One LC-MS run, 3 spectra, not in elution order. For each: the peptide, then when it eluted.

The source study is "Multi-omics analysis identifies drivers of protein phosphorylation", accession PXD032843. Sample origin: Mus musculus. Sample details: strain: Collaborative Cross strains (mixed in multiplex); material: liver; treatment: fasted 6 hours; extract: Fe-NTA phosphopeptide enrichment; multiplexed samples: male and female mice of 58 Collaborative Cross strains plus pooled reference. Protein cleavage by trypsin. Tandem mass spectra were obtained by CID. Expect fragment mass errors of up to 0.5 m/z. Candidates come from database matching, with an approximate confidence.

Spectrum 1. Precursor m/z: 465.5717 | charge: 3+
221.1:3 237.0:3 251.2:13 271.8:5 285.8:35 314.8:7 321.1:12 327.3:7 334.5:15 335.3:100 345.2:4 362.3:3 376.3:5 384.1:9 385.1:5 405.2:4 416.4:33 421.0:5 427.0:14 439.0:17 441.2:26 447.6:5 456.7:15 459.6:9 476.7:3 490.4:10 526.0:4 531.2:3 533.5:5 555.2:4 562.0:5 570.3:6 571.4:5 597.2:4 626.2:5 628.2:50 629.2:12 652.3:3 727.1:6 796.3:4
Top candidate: (tmt)-DRS(ph)VPDLAGR
Est. probability: 99%
Fragment ions: {"251.2": "b(2)(2+)", "285.8": "b(3)-H3PO4(2+)", "314.8": "y(6)(2+)", "334.5": "b(3)(2+)", "335.3": "b(4)-H3PO4(2+)", "345.2": "b(1)", "384.1": "b(4)(2+) or b(5)-H3PO4(2+)", "416.4": "y(4)", "439.0": "y(8)-H2O(2+) or y(8)-NH3(2+)", "441.2": "b(6)-H3PO4(2+)", "447.6": "y(8)(2+)", "459.6": "prec-H2O(3+)", "476.7": "y(9)-H3PO4(2+)", "490.4": "b(6)(2+)", "531.2": "y(5)", "533.5": "b(8)-H3PO4(2+)", "570.3": "b(3)-H3PO4", "628.2": "y(6)", "629.2": "y(6) M+1", "727.1": "y(7)", "796.3": "y(8)-H3PO4"}
RT: 26.6 min

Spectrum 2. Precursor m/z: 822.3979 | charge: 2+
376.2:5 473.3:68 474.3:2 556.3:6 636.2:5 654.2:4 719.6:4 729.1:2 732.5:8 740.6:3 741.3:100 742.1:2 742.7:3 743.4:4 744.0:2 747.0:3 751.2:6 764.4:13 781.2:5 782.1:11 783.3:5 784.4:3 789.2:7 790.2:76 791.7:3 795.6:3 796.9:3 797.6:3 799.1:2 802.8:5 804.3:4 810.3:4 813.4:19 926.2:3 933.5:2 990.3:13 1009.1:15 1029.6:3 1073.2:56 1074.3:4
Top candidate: (tmt)-M(ox)NQQGADT(ph)PK(tmt)
Est. probability: 99%
Fragment ions: {"376.2": "y(1)", "473.3": "y(2)", "556.3": "y(3)-H3PO4", "636.2": "y(3)-H2O", "654.2": "y(3)", "751.2": "y(4)-H2O", "804.3": "b(5)", "813.4": "prec-H2O(2+)", "990.3": "b(7)"}
RT: 10.4 min

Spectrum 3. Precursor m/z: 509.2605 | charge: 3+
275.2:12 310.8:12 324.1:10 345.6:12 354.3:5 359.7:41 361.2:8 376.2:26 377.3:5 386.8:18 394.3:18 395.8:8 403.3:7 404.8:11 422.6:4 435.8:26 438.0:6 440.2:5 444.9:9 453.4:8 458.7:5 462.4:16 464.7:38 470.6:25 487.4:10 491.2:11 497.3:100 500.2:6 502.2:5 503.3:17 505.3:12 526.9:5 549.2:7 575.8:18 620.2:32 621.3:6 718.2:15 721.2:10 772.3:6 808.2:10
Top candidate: (tmt)-HS(ph)LASTDEK(tmt)
Est. probability: 99%
Fragment ions: {"275.2": "b(3)-H3PO4(2+)", "310.8": "b(4)-H3PO4(2+) or y(3)(2+)", "324.1": "b(3)(2+)", "354.3": "b(5)-H3PO4(2+)", "359.7": "b(4)(2+)", "361.2": "y(4)(2+)", "376.2": "y(1)", "377.3": "y(1) M+1", "394.3": "b(5)-H2O(2+)", "403.3": "b(5)(2+)", "404.8": "y(5)(2+) or b(6)-H3PO4(2+)", "440.2": "y(6)(2+)", "462.4": "b(7)-H3PO4(2+)", "502.2": "b(7)-H2O(2+)", "503.3": "prec-H2O(3+)", "505.3": "y(2)", "526.9": "b(8)-H3PO4(2+)", "549.2": "b(3)-H3PO4", "575.8": "b(8)(2+)", "620.2": "y(3)", "621.3": "y(3) M+1", "718.2": "b(4)", "721.2": "y(4)", "808.2": "y(5)"}
RT: 18.6 min